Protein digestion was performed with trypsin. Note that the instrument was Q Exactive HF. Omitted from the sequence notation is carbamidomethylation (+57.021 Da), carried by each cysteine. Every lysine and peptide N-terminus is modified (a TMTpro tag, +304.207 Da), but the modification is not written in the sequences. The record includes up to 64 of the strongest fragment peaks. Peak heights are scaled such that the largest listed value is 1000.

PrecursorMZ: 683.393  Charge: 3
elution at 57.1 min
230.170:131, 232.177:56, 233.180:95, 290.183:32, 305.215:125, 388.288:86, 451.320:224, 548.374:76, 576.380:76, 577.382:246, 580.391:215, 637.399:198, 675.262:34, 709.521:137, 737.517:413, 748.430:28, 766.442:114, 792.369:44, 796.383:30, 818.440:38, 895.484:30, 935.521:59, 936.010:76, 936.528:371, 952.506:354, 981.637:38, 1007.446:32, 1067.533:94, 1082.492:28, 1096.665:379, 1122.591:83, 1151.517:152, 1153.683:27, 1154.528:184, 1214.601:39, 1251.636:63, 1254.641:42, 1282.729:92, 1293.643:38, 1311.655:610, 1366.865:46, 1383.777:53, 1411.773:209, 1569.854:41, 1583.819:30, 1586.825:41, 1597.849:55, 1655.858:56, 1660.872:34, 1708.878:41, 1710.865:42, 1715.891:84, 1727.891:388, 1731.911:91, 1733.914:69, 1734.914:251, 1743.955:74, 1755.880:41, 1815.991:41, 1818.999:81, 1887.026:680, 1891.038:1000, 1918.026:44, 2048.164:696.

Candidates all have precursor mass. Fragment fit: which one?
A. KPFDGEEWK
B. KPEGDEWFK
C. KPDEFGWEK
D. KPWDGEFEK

A
Matching b and y ions: 15 for A, 5 for B, 7 for C and 5 for D.

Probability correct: 0.99
Peak identities:
451.320: y1
637.399: y2
766.442: y3
895.484: y4
952.506: y5
1067.533: y6
1214.601: y7
1311.655: y8
737.517: b1
981.637: b3
1096.665: b4
1153.683: b5
1282.729: b6
1411.773: b7
1597.849: b8
748.430: y3-H2O
1293.643: y8-H2O
709.521: a1
1383.777: a7
1569.854: a8
2048.164: prec
675.262: internal-PFDGEE
305.215: cleaved tag